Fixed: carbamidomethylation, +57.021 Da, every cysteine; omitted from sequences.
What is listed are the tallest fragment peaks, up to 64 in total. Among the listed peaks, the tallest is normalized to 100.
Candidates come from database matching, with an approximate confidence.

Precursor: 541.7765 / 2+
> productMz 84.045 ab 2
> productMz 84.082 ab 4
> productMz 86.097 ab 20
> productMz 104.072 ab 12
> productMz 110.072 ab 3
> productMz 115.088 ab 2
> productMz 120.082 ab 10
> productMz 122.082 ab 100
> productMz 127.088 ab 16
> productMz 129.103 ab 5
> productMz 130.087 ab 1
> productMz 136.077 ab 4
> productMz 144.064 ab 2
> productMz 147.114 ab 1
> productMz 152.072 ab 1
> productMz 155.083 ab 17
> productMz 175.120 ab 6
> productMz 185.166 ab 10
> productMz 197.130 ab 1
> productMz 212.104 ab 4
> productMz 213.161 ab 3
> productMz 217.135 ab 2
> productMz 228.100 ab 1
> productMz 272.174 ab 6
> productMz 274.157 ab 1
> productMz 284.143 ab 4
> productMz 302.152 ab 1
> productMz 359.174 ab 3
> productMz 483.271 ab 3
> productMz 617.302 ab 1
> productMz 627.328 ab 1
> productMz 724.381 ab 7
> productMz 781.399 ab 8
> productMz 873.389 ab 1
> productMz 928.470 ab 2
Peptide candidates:
  GPFGPSGPGGPR (confidence 0.99)
Modified residues: none | Calculated monoisotopic mass: 1081.5305 Da | Precursor mass error: +7.3 ppm | Bond coverage: 7 of 11 | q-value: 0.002 | Observed mass: 1081.538 Da | Specificity: one end was not made by the enzyme
Labelled peaks:
> productMz 84.045 ab 2 annotation ?
> productMz 84.082 ab 4 annotation ?
> productMz 86.097 ab 20 annotation ?
> productMz 104.072 ab 12 annotation ?
> productMz 110.072 ab 3 annotation ?
> productMz 115.088 ab 2 annotation ?
> productMz 120.082 ab 10 annotation immonium F
> productMz 122.082 ab 100 annotation ?
> productMz 127.088 ab 16 annotation a2
> productMz 129.103 ab 5 annotation ?
> productMz 130.087 ab 1 annotation ?
> productMz 136.077 ab 4 annotation ?
> productMz 144.064 ab 2 annotation ?
> productMz 147.114 ab 1 annotation ?
> productMz 152.072 ab 1 annotation ?
> productMz 155.083 ab 17 annotation b2
> productMz 175.120 ab 6 annotation y1
> productMz 185.166 ab 10 annotation ?
> productMz 197.130 ab 1 annotation ?
> productMz 212.104 ab 4 annotation int GPG
> productMz 213.161 ab 3 annotation ?
> productMz 217.135 ab 2 annotation ?
> productMz 228.100 ab 1 annotation ?
> productMz 272.174 ab 6 annotation y2
> productMz 274.157 ab 1 annotation a3
> productMz 284.143 ab 4 annotation b3-H2O
> productMz 302.152 ab 1 annotation b3
> productMz 359.174 ab 3 annotation b4
> productMz 483.271 ab 3 annotation y5
> productMz 617.302 ab 1 annotation ?
> productMz 627.328 ab 1 annotation y7
> productMz 724.381 ab 7 annotation y8
> productMz 781.399 ab 8 annotation y9
> productMz 873.389 ab 1 annotation ?
> productMz 928.470 ab 2 annotation y10

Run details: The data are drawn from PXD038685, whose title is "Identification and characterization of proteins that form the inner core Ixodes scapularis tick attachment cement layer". Species in the dataset: Ixodes scapularis and Oryctolagus cuniculus. Conditions of this sample: extract: urea protein extract, trypsin digest. The peptides result from digestion with trypsin. Which instrument? Q Exactive HF.